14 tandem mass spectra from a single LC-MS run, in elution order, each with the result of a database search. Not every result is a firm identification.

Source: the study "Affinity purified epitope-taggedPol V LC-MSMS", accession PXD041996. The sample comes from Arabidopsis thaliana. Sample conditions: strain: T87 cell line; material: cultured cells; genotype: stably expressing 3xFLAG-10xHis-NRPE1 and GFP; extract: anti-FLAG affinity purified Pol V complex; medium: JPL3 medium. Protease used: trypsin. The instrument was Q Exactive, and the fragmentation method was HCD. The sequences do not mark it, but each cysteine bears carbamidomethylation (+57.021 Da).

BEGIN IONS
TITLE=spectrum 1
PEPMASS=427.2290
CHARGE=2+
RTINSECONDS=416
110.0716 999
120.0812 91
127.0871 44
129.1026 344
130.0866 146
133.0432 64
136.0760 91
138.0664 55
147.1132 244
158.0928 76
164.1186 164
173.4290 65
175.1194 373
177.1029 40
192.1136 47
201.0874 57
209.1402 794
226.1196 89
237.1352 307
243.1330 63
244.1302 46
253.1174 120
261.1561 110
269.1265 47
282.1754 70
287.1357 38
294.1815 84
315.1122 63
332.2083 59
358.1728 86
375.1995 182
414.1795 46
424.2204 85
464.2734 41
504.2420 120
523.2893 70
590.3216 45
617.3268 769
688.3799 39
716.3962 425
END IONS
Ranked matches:
1. HVIEAER - fairly confident
Elemental formula: C36H60N12O12
Neutral mass: 852.443 Da
Marked peaks: 110.07 (immonium H), 158.09 (y1-17), 175.12 (y1), 201.09 (int. EA), 209.14 (a2), 237.14 (b2), 243.13 (int. IE), 287.14 (y2-17), 332.21 (b3-18), 358.17 (y3-17), 375.20 (y3), 504.24 (y4), 617.33 (y5), 716.40 (y6)

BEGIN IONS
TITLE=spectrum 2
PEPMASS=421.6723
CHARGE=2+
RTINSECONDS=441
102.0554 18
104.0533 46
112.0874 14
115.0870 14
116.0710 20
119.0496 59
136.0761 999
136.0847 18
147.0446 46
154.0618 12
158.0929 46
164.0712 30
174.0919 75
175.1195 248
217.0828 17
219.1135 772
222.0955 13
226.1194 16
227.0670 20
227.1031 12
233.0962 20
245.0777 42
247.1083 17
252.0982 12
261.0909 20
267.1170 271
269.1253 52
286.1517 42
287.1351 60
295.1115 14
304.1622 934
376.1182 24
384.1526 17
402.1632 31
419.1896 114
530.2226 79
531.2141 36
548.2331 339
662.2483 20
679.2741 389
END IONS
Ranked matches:
1. YMNGDDK - leaning
2. YNMGDDK - doubtful
These differ by one swap of neighbours.
Neutral mass: 841.330 Da
Marked peaks (first sequence): 104.05 (immonium M), 136.08 (immonium Y), 267.12 (a2), 295.11 (b2), 530.22 (y5-18), 531.21 (y5-17), 548.23 (y5), 662.25 (y6-17), 679.27 (y6)

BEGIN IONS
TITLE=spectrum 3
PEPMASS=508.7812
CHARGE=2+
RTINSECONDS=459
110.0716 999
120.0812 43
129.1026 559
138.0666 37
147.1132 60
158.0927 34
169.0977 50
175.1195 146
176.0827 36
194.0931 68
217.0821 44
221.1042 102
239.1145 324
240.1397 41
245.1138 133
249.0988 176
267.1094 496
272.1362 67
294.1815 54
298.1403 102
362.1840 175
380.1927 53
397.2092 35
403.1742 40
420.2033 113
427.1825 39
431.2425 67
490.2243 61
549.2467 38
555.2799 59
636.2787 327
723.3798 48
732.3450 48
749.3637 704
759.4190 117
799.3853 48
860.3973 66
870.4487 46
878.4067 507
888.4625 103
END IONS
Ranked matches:
1. KESLQHFK - fairly confident
2. KESIQHFK - doubtful
The I/L forms fit the peaks equally well.
Elemental formula: C46H73N13O13
Neutral mass: 1015.548 Da
Marked peaks (first sequence): 110.07 (immonium H), 120.08 (immonium F), 129.10 (y1-18), 147.11 (y1), 294.18 (y2), 431.24 (y3), 723.38 (b6), 759.42 (y6), 870.45 (b7), 888.46 (y7)

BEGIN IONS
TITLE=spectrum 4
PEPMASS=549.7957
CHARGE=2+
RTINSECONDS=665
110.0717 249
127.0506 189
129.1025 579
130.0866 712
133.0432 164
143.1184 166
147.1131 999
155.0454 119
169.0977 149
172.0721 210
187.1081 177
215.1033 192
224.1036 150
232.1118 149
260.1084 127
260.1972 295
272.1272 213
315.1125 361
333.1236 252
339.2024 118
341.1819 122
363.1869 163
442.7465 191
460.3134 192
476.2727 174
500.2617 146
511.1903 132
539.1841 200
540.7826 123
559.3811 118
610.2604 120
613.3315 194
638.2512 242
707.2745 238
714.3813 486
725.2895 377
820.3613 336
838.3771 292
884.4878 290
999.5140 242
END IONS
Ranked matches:
1. VDGITHLSEK - confident
Elemental formula: C47H79N13O17
Neutral mass: 1097.577 Da
Marked peaks: 110.07 (immonium H), 129.10 (y1-18), 130.09 (y1-17), 147.11 (y1), 187.11 (a2), 215.10 (b2), 272.13 (b3), 363.19 (y3), 442.75 (y8(2+)), 476.27 (y4), 500.26 (y9(2+)), 613.33 (y5), 714.38 (y6), 884.49 (y8), 999.51 (y9)

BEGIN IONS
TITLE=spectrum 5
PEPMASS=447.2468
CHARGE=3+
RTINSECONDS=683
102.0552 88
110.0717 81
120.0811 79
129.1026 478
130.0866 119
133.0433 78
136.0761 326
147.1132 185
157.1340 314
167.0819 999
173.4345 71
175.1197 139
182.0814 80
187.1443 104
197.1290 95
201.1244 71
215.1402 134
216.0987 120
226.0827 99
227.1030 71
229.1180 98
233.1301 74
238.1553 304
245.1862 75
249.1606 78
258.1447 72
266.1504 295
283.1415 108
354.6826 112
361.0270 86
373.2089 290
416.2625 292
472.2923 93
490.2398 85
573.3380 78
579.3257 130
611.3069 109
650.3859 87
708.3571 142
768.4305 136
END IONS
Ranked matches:
1. NSELKPGGAIPEK - fairly confident
Elemental formula: C58H98N16O20
Neutral mass: 1338.719 Da
Marked peaks: 102.06 (immonium E), 129.10 (y1-18), 130.09 (y1-17), 147.11 (y1), 258.14 (y2-18), 354.68 (b7-18(2+)), 373.21 (y3), 708.36 (b7-18), 768.43 (y8)

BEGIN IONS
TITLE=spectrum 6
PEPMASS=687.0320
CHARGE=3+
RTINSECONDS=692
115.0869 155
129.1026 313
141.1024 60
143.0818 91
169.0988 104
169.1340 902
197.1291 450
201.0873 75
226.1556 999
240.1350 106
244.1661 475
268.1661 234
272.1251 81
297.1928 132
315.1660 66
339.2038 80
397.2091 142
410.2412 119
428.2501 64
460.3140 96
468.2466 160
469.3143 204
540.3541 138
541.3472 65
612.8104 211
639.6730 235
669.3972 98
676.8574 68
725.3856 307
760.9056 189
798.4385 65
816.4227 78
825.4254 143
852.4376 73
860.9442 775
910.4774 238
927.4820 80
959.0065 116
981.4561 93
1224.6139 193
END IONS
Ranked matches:
1. AAPVAEAPKPAEEEEAPKPK - confident
Elemental formula: C91H147N23O31
Neutral mass: 2058.074 Da
Marked peaks: 115.09 (a2), 129.10 (y1-18), 141.10 (int. AP-28), 143.08 (b2), 169.10 (int. AP), 169.13 (int. PV-28), 197.13 (int. PV), 201.09 (int. AE), 226.16 (y2-18), 240.14 (b3), 244.17 (y2), 268.17 (int. APV), 272.13 (int. AEA), 297.19 (int. APK), 339.20 (b4), 397.21 (int. PVAE), 410.24 (b5), 468.25 (int. PVAEA), 469.31 (y4), 540.35 (y5), 612.81 (y11(2+)), 639.67 (y18(3+)), 669.40 (y6), 676.86 (y12(2+)), 725.39 (y13(2+)), 760.91 (y14(2+)), 798.44 (y7), 816.42 (y15-18(2+)), 825.43 (y15(2+)), 852.44 (y16-17(2+)), 860.94 (y16(2+)), 910.48 (y17(2+)), 927.48 (y8), 959.01 (y18(2+)), 1224.61 (y11)

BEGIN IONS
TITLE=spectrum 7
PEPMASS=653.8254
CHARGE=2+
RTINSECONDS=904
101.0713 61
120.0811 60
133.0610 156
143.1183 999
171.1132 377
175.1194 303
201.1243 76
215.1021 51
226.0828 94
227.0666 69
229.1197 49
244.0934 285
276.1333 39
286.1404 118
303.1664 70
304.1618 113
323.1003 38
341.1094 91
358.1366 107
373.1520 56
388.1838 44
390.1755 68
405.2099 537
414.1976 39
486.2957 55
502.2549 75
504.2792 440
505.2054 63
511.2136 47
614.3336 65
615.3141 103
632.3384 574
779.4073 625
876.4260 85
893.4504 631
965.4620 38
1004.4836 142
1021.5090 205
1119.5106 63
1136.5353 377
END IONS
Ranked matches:
1. AVDQNFQVTER - confident
Elemental formula: C55H87N17O20
Neutral mass: 1305.636 Da
Marked peaks: 101.07 (immonium Q), 120.08 (immonium F), 143.12 (a2), 171.11 (b2), 175.12 (y1), 201.12 (int. VT), 215.10 (int. VD), 244.09 (int. DQ), 276.13 (int. FQ), 286.14 (b3), 304.16 (y2), 358.14 (int. DQN), 388.18 (y3-17), 390.18 (int. QNF), 405.21 (y3), 414.20 (b4), 502.25 (y8-18(2+)), 504.28 (y4), 505.21 (int. DQNF), 511.21 (b5-17), 614.33 (y5-18), 615.31 (y5-17), 632.34 (y5), 779.41 (y6), 876.43 (y7-17), 893.45 (y7), 1004.48 (y8-17), 1021.51 (y8), 1119.51 (y9-17), 1136.54 (y9)

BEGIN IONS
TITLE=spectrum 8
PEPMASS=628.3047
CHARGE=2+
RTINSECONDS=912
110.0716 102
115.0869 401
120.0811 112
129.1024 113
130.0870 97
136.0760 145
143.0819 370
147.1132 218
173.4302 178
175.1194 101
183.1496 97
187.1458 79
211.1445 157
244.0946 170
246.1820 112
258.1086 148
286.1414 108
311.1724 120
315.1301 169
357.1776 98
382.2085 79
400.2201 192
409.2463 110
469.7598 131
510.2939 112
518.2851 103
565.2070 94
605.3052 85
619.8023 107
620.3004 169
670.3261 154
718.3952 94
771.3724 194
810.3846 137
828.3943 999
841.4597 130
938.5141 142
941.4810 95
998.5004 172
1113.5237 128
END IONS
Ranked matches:
1. AADGLGTCTYVK - confident
Elemental formula: C53H86N14O19S
Neutral mass: 1254.595 Da
Marked peaks: 115.09 (a2), 129.10 (y1-18), 130.09 (y1-17), 136.08 (immonium Y), 143.08 (b2), 147.11 (y1), 244.09 (int. ADG), 246.18 (y2), 258.11 (b3), 286.14 (int. DGL), 315.13 (b4), 357.18 (int. ADGL), 409.25 (y3), 510.29 (y4), 670.33 (y5), 771.37 (y6), 810.38 (y7-18), 828.39 (y7), 941.48 (y8), 998.50 (y9), 1113.52 (y10)

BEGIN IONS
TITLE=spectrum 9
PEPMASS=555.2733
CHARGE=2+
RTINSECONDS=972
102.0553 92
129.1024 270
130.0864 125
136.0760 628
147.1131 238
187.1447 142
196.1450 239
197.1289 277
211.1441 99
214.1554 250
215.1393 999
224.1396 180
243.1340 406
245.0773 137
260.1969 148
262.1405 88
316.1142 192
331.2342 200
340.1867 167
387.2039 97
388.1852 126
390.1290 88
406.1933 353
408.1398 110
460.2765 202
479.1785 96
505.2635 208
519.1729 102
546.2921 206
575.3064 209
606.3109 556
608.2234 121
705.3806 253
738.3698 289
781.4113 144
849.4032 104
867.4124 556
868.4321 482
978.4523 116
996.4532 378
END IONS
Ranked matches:
1. IEEYDEALK - confident
Elemental formula: C49H76N10O19
Neutral mass: 1108.532 Da
Marked peaks: 102.06 (immonium E), 129.10 (y1-18), 130.09 (y1-17), 136.08 (immonium Y), 147.11 (y1), 215.14 (a2), 243.13 (b2), 245.08 (int. DE), 260.20 (y2), 316.11 (int. DEA), 331.23 (y3), 390.13 (int. EYD-18), 408.14 (int. EYD), 460.28 (y4), 479.18 (int. YDEA), 575.31 (y5), 738.37 (y6), 849.40 (y7-18), 867.41 (y7), 996.45 (y8)

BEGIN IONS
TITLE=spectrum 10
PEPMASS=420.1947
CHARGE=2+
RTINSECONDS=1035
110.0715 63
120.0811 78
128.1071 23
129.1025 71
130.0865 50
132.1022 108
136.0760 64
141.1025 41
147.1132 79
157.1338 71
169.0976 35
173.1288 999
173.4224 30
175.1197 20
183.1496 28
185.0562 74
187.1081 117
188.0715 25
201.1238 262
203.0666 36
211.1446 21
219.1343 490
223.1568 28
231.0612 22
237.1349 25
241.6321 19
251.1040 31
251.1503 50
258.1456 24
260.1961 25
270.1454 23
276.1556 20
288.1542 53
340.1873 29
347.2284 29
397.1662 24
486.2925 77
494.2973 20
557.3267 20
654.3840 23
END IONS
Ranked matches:
1. DDDFSLK - fairly confident
Elemental formula: C36H54N8O15
Neutral mass: 838.375 Da
Marked peaks: 120.08 (immonium F), 129.10 (y1-18), 130.09 (y1-17), 147.11 (y1), 203.07 (a2), 231.06 (b2), 260.20 (y2), 347.23 (y3), 494.30 (y4)

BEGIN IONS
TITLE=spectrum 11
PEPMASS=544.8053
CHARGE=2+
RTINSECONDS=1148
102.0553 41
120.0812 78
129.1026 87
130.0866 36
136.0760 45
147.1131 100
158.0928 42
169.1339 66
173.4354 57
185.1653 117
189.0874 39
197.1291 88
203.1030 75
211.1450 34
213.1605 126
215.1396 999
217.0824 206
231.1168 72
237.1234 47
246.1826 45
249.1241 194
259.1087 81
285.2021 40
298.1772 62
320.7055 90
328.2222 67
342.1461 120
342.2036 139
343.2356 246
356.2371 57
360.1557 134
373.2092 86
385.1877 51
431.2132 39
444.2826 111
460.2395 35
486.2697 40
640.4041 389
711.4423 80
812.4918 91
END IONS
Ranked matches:
1. EFTAPVTPVK - confident
Elemental formula: C51H81N11O15
Neutral mass: 1087.596 Da
Marked peaks: 102.06 (a1), 120.08 (immonium F), 129.10 (y1-18), 130.09 (y1-17), 147.11 (y1), 246.18 (y2), 249.12 (a2), 259.11 (b2-18), 298.18 (int. PVT), 320.71 (y6(2+)), 343.24 (y3), 360.16 (b3-18), 444.28 (y4), 640.40 (y6), 711.44 (y7), 812.49 (y8)

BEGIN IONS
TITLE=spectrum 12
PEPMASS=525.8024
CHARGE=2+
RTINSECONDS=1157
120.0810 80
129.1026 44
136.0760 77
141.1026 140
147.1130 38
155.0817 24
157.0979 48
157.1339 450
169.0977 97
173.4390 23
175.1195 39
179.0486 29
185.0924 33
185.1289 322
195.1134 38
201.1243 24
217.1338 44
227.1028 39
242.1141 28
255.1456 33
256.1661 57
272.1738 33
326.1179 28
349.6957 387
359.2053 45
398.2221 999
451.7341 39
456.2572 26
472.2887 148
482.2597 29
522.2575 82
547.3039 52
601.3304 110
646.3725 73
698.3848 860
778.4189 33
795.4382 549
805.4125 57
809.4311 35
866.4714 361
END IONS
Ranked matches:
1. AIAPPELSPR - confident
Elemental formula: C47H79N13O14
Neutral mass: 1049.590 Da
Marked peaks: 141.10 (int. AP-28), 157.10 (int. SP-28), 157.13 (a2), 169.10 (int. AP), 175.12 (y1), 185.09 (int. SP), 185.13 (b2), 195.11 (int. PP), 201.12 (int. LS), 227.10 (int. PE), 255.15 (y2-17), 256.17 (b3), 272.17 (y2), 349.70 (y6(2+)), 359.21 (y3), 398.22 (y7(2+)), 472.29 (y4), 601.33 (y5), 698.38 (y6), 795.44 (y7), 866.47 (y8)

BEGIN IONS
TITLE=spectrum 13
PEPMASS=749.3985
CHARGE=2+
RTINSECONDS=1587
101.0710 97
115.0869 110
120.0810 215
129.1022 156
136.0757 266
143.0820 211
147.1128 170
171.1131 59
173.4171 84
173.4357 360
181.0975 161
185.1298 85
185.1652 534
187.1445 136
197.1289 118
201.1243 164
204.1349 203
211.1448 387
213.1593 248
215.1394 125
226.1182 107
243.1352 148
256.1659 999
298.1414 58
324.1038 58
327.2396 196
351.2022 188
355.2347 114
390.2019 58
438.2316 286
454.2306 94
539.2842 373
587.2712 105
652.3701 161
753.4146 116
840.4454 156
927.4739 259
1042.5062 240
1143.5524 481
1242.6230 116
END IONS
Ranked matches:
1. AALVTDSSTLTSFGK - confident
Elemental formula: C65H108N16O24
Neutral mass: 1496.782 Da
Marked peaks: 115.09 (a2), 120.08 (immonium F), 129.10 (y1-18), 143.08 (b2), 147.11 (y1), 185.13 (int. AL), 185.17 (int. LV-28), 187.14 (int. TL-28), 197.13 (int. TL-18), 201.12 (int. VT), 204.13 (y2), 213.16 (int. LV), 215.14 (int. TL), 256.17 (b3), 327.24 (a4), 351.20 (y3), 355.23 (b4), 438.23 (y4), 539.28 (y5), 652.37 (y6), 753.41 (y7), 840.45 (y8), 927.47 (y9), 1042.51 (y10), 1143.55 (y11), 1242.62 (y12)

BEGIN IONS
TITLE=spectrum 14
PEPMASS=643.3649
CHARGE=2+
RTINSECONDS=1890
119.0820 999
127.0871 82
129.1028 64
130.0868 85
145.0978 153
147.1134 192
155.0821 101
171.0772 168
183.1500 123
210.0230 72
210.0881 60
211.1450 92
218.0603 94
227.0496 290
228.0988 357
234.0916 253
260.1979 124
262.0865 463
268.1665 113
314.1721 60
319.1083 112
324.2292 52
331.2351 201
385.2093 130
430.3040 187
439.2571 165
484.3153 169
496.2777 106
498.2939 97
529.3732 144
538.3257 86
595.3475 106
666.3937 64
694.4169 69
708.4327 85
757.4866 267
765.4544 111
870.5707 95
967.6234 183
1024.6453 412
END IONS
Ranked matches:
1. TCGPLLDVVAIK - confident
Elemental formula: C57H100N14O17S
Neutral mass: 1284.715 Da
Marked peaks: 127.09 (int. GP-28), 129.10 (y1-18), 130.09 (y1-17), 147.11 (y1), 155.08 (int. GP), 183.15 (int. PL-28), 211.15 (int. PL), 218.06 (int. CG), 234.09 (a2), 260.20 (y2), 262.09 (b2), 268.17 (int. GPL), 314.17 (int. DVV), 319.11 (b3), 324.23 (int. PLL), 331.24 (y3), 385.21 (int. DVVA), 430.30 (y4), 439.26 (int. PLLD), 484.32 (y9(2+)), 529.37 (y5), 538.33 (int. PLLDV), 757.49 (y7), 870.57 (y8), 967.62 (y9), 1024.65 (y10)